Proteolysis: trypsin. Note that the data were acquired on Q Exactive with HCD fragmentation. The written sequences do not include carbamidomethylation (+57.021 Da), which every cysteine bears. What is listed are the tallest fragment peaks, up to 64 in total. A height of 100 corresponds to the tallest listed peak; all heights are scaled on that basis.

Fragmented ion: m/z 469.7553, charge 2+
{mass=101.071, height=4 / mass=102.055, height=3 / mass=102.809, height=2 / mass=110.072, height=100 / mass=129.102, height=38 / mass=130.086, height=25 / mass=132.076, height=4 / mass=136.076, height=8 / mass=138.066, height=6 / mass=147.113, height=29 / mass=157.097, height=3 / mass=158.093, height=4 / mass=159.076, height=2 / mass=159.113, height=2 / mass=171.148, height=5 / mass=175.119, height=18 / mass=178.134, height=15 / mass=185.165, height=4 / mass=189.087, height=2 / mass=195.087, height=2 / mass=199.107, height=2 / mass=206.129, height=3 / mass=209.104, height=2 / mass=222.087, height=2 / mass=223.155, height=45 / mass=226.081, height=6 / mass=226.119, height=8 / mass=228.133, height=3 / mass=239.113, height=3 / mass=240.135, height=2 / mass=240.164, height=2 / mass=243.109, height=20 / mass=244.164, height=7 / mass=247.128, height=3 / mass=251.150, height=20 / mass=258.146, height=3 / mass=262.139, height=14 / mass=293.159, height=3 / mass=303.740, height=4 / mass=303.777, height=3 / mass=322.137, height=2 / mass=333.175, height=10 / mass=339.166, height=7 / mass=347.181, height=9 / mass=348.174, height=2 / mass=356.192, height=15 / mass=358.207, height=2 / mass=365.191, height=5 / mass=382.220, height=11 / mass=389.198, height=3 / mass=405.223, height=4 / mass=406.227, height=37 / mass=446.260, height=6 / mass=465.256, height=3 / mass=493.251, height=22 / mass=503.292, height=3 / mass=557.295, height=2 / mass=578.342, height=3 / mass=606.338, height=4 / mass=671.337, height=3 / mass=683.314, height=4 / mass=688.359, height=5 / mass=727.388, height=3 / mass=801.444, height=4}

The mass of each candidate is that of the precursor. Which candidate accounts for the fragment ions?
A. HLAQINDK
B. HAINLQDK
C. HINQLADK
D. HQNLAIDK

Option C: HINQLADK.

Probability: 99%
Peaks accounted for: y1 at 147.113 | y2 at 262.139 | y3 at 333.175 | y4 at 446.260 | y6 at 688.359 | y7 at 801.444 | b2 at 251.150 | b3 at 365.191 | b4 at 493.251 | b4(2+) at 247.128 | b5 at 606.338 | y1-H2O at 129.102 | y1-NH3 at 130.086 | y5-NH3 at 557.295 | y6-NH3 at 671.337 | b3-H2O at 347.181 | a2 at 223.155 | a4 at 465.256 | a5 at 578.342 | internal IN at 228.133 | internal NQ at 243.109 | internal INQ at 356.192 | immonium Q at 101.071 | immonium H at 110.072